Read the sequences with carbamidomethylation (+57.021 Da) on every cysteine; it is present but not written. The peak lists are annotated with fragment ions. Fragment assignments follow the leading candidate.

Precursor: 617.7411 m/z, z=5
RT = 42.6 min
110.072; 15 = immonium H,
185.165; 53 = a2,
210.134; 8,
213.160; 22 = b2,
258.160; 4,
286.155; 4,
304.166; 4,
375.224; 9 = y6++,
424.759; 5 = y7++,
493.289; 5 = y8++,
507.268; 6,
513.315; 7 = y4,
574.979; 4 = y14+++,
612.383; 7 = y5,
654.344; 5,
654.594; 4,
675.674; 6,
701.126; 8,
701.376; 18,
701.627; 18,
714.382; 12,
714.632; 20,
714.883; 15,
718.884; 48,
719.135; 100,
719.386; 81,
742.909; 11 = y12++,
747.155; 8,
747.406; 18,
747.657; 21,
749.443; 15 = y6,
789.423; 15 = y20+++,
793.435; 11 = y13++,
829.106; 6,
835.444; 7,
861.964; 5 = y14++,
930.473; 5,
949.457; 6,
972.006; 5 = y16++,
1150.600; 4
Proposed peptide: VLAGLQHPNIVGYHTAWIEHVHVIQPR
Chance of being right: 0.90
Elemental formula: C143H218N42O35 | Intensity explained: 30% | From protein: Eukaryotic translation initiation factor 2-alpha kinase 1 (EIF2AK1, Q9BQI3) | Organism: Homo sapiens | Order taken from the database: V1-L2, A3-H7, P8-V11, G12-Y13, A16-E19, I24-R27

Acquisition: Sample origin: Homo sapiens. Peptides were generated by digestion with trypsin. Note that fragmentation was by HCD.